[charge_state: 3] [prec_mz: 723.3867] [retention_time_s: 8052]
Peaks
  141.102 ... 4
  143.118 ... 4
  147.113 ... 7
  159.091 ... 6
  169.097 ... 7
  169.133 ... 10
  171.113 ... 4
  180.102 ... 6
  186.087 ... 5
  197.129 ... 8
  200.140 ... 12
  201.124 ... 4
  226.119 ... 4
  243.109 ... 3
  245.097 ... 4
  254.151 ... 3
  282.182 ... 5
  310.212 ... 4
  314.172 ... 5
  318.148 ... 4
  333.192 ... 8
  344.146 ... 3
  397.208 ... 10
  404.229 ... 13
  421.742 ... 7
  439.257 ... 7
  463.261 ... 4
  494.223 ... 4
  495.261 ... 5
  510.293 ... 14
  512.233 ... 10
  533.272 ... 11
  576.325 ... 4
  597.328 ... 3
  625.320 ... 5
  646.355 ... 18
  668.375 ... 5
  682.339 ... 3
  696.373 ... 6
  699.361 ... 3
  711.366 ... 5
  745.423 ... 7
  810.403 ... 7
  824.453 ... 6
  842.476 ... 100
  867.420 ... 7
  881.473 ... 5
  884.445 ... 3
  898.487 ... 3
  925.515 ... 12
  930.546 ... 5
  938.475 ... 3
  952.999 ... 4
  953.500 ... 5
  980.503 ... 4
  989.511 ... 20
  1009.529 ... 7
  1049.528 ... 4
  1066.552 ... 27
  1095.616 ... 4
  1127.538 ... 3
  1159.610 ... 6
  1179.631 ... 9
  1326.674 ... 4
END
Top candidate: AKPALDDLGQGLM(+15.99)PVLEAWK [0.99]
Modifications: oxidation on M13
Chemical formula: C98H158N24O29S
Calculated monoisotopic mass: 2167.1347 Da
Precursor error: +1.6 ppm
Cleavages seen: 14 of 19
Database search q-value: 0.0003
Observed mass: 2167.138 Da
Order not fixed by the main ion series: A1-K2, P3-D7
Marked peaks: y7 842.476, b11 1066.552, y8 989.511, y5 646.355, internal-PVLEA 510.293, y3 404.229, y8-CH4SO 925.515, b2 200.140, y4 533.272, internal-PALDD 512.233, internal-PV-CO 169.133, internal-PALD 397.208, b12 1179.631, internal-PV 197.129, y2 333.192, internal-PA 169.097, b10 1009.529, y6 745.423, y7++ 421.742, y1 147.113, internal-PVLE 439.257, y10 1159.610, internal-PVLEAW 696.373, b8 824.453, Imm-W 159.091, b7 711.366, b9 881.473, internal-GQ 186.087, y8++ 495.261, internal-PALDDL 625.320, internal-LEA 314.172, internal-PAL 282.182, b11-NH3 1049.528, internal-PVL 310.212, y8-CH4SO++ 463.261, internal-M(+15.99)P 245.097, y10-CH4SO 1095.616, internal-LG 171.113, internal-GLM(+15.99) 318.148, internal-PA-CO 141.102, b13 1326.674, internal-LG-CO 143.118, internal-GQG 243.109, internal-LDD 344.146

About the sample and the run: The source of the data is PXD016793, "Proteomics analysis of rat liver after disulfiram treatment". The sample was taken from Rattus norvegicus. Experimental condition: strain: Sprague-Dawley; material: liver; treatment: disulfiram; dose: 100 mg/kg body weight; medium: standard diet; time: 12 weeks. The digesting enzyme was trypsin. The measurements used Q Exactive as the mass spectrometer and HCD for fragmentation.